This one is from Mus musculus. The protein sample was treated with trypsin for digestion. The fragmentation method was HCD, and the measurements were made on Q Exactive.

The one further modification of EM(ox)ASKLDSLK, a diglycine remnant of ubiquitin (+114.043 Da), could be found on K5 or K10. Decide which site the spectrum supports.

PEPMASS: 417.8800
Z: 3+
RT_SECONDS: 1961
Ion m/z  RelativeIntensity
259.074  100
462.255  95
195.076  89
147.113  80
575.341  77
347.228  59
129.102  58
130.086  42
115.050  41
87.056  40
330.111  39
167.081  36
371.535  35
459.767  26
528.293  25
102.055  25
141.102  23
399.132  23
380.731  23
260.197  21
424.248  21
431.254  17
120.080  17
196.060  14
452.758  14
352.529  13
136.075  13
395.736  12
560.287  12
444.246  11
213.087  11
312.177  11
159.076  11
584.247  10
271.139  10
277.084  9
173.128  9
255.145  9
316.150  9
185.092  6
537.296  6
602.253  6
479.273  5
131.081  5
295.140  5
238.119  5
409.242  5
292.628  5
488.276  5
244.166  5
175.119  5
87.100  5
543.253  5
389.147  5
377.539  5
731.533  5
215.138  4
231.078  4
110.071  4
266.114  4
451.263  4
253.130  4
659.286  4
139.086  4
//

With the modification at K5, the peptide reads EM(ox)ASK(gg)LDSLK. The ion evidence from y(1)+ at 147.113, y(4)+ at 462.255 and y(5)+ at 575.341 matches a modified K5 and not a modification on K10.

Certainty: almost certain, 99%
Fragment ions: 147.113 [y(1)+], 260.197 [y(2)+], 347.228 [y(3)+], 462.255 [y(4)+], 575.341 [y(5)+], 409.242 [y(6)++], 452.758 [y(7)++], 488.276 [y(8)++], 277.084 [b(2)+], 129.102 [y(1)-H2O+], 130.086 [y(1)-NH3+], 444.246 [y(4)-H2O+], 479.273 [y(8)-H2O++], 213.087 [b(2)-CH4SO+], 259.074 [b(2)-H2O+], 330.111 [b(3)-H2O+], 659.286 [b(5)-H2O+], 102.055 [a(1)+], 131.081 [int. AS-CO], 159.076 [int. AS], 316.150 [int. LDS]